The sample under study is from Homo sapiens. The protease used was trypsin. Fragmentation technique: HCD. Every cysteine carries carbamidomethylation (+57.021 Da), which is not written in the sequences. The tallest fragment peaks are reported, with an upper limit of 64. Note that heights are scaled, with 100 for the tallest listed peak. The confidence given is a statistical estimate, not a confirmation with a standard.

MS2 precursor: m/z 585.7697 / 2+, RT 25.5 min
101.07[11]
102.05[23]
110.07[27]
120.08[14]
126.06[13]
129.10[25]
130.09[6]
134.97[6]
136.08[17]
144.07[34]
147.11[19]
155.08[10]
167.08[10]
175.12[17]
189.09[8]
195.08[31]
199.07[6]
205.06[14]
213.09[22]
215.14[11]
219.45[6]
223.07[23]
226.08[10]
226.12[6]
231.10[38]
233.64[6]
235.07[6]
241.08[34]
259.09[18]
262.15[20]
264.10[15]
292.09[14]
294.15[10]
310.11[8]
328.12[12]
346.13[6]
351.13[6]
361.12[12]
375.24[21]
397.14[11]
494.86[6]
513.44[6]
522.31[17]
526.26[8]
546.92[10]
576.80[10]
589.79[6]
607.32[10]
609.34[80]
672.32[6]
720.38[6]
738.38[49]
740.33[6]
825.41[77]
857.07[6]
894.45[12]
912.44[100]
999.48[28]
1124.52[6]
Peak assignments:
* 102.05 = immonium E
* 120.08 = immonium F
* 144.07 = a1
* 175.12 = y1
* 231.10 = a2
* 241.08 = b2-H2O
* 259.09 = b2
* 262.15 = y2
* 328.12 = b3-H2O
* 346.13 = b3
* 375.24 = y3
* 522.31 = y4
* 609.34 = y5
* 720.38 = y6-H2O
* 738.38 = y6
* 825.41 = y7
* 912.44 = y8
* 999.48 = y9
Proposed sequence: (+42.01)-ESSSESFISR [near certain]
Mods: acetylation on the N-terminus
Mass error: +4.1 ppm
Share of listed intensity explained: 56%
Protein's organism: Homo sapiens
Neutral mass: 1169.525 Da
Residues whose order the peaks leave open: none